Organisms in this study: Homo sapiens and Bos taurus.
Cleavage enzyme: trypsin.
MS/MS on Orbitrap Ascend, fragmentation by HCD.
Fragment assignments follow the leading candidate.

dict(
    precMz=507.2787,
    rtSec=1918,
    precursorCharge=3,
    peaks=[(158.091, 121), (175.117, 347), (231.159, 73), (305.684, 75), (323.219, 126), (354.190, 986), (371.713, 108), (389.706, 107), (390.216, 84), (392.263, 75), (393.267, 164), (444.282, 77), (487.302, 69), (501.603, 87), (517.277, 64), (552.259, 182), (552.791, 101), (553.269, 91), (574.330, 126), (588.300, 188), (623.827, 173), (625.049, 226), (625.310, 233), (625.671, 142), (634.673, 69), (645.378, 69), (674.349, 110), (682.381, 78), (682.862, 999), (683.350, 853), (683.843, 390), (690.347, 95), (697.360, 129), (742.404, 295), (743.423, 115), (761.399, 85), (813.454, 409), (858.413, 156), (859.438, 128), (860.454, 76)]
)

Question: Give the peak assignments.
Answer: 158.091 = y1-NH3; 175.117 = y1; 231.159 = b1++; 354.190 = b3++; 371.713 = y8++; 389.706 = b4++; 487.302 = y5; 501.603 = prec-NH3+++; 517.277 = b7++; 552.791 = b8++; 574.330 = y6; 588.300 = b9++; 623.827 = b10++; 645.378 = y7; 690.347 = b3-NH3; 742.404 = y8; 761.399 = b4-NH3; 813.454 = y9

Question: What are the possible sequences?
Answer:
* (+304.21)-RMDAPASAAAVR (0.99)

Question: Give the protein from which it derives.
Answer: Aflatoxin B1 aldehyde reductase member 2 (AKR7A2, O43488, Homo sapiens), residues 50 to 61.

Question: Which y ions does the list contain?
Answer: y1, y5, y6, y7, y8 and y9.

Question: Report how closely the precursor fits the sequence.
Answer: Theoretical m/z 507.2827; mass error -7.8 ppm.